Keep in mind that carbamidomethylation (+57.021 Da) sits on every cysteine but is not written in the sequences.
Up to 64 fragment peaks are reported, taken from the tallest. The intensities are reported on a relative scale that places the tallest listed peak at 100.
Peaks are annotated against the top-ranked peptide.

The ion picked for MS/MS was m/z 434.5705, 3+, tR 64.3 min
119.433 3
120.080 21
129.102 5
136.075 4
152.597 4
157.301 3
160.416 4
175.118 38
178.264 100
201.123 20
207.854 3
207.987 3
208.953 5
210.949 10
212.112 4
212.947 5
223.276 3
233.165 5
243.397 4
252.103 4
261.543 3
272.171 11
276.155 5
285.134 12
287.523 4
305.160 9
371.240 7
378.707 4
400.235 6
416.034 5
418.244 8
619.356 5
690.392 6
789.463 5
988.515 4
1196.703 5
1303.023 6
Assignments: 175.118: y1; 272.171: y2; 371.240: y3; 619.356: y5; 690.392: y6; 789.463: y7; 201.123: a2; 120.080: imm. F
Sequence: DLFHVATFVPR (secure, 99%)
Mods: none
Formula: C62H92N16O15
Monoisotopic mass: 1300.6928 Da
Mass error: -2.4 ppm
Matched intensity: 32%
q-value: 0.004
Order not fixed by the main ion series: D1-H4, T7-F8

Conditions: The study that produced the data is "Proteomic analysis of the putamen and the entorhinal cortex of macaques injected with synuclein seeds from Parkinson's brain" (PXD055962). Sample conditions: organism: Papio (baboon). The proteins had been digested by trypsin. Spectra were acquired by HCD fragmentation; the instrument was Orbitrap Fusion Lumos.